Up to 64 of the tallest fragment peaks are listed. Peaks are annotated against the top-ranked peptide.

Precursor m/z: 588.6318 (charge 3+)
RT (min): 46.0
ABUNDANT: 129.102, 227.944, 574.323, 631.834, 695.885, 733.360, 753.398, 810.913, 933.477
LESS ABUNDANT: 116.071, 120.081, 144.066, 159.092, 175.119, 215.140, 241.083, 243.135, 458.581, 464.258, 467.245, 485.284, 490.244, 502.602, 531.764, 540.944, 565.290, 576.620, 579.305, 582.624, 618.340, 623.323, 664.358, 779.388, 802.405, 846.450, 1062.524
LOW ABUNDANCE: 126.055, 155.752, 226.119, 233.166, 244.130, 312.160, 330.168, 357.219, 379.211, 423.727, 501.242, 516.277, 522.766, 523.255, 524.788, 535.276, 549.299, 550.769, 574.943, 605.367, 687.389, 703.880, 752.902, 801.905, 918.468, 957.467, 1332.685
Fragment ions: 175.119 (y1) | 379.211 (y3) | 565.290 (y4) | 664.358 (y5) | 779.388 (y6) | 524.788 (y8(2+)) | 574.323 (y9(2+)) | 631.834 (y10(2+)) | 695.885 (y11(2+)) | 464.258 (y11(3+)) | 753.398 (y12(2+)) | 502.602 (y12(3+)) | 810.913 (y13(2+)) | 540.944 (y13(3+)) | 144.066 (b1) | 550.769 (b9(2+)) | 918.468 (y7-NH3) | 516.277 (y8-NH3(2+)) | 623.323 (y10-NH3(2+)) | 801.905 (y13-H2O(2+)) | 802.405 (y13-NH3(2+)) | 241.083 (b2-H2O) | 116.071 (a1) | 582.624 (precursor-H2O(3+)) | 244.130 (int. DK) | 490.244 (int. VWFG) | 120.081 (Imm-F) | 159.092 (Imm-W)
Candidate: (+42.01)-TDDKDVLRDVWFGR (confident)
Formula: C78H118N22O25
Theoretical neutral mass: 1762.8638 Da
Error: +5.5 ppm
Cleavages seen: 11 of 13
Observed mass: 1762.874 Da

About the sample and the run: The study covers Mus musculus and Heterocephalus glaber. Conditions of this sample: extract: in-gel tryptic digest. Peptides were generated by digestion with trypsin. Instrument: Orbitrap Exploris 480; fragmentation: HCD.